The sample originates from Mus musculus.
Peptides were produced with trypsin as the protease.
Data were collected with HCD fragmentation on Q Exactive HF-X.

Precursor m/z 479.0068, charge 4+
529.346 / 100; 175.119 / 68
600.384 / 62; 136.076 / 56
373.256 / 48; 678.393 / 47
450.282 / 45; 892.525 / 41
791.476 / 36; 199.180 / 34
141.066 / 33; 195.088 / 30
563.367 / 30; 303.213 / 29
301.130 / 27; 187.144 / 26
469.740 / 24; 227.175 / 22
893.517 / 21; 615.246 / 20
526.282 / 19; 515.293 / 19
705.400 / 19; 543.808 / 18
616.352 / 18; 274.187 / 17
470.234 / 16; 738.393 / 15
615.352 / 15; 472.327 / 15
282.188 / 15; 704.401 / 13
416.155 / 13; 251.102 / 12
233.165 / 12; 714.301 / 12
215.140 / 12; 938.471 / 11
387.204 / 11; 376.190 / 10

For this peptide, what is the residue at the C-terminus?
Arginine [R].

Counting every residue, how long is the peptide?
The peptide is 16 residues long.

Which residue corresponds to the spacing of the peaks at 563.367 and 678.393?
A gap of 115.026 fits aspartate (D), residue mass 115.027.

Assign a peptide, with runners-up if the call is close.
ADYHQVLGHTLDIFKR
Chance of being right: 99%

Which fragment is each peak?
175.119 [y1], 303.213 [y2], 450.282 [y3], 563.367 [y4], 282.188 [y4++], 678.393 [y5], 791.476 [y6], 892.525 [y7], 515.293 [y8++], 543.808 [y9++], 615.246 [b5], 705.400 [y12-NH3++], 187.144 [int(TL-CO)], 195.088 [int(GH)], 215.140 [int(TL)], 301.130 [int(YH)], 416.155 [int(DYH)], 136.076 [immonium Y]

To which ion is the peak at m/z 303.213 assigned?
m/z 303.213 is identified as y2, representing the last 2 residues (KR), charge 1+.